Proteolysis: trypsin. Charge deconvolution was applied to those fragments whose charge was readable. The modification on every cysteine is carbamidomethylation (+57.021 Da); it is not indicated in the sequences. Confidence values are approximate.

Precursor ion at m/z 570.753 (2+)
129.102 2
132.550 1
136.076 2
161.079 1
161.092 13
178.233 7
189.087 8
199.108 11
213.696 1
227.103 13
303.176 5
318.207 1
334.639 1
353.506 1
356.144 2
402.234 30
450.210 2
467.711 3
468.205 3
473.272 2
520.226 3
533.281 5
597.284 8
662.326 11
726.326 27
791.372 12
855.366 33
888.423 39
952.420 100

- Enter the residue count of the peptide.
  9 residues in total.

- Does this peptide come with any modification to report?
  Yes, this peptide carries oxidation on M7.

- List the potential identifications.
  - TSPEEFM[Oxidation]QR, 0.99

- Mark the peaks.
  161.09,a2
189.09,b2
199.11,int(PE-CO)
227.10,int(PE)
303.18,y2
356.14,int(PEE)
450.21,y3
467.71,y7-H2O++
468.21,y7-NH3++
520.23,y8++
533.28,y4-CH4SO
597.28,y4
662.33,y5-CH4SO
726.33,y5
791.37,y6-CH4SO
855.37,y6
888.42,y7-CH4SO
952.42,y7

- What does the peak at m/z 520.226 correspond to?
  That's y8++ at m/z 520.226, in other words the last 8 residues (SPEEFMQR), charge 2+.

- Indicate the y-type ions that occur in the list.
  y2, y3, y4, y5, y6, y7 and y8.

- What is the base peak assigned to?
  Ion: y7. m/z: 952.420. Corresponds to the last 7 residues (PEEFMQR), charge 1+.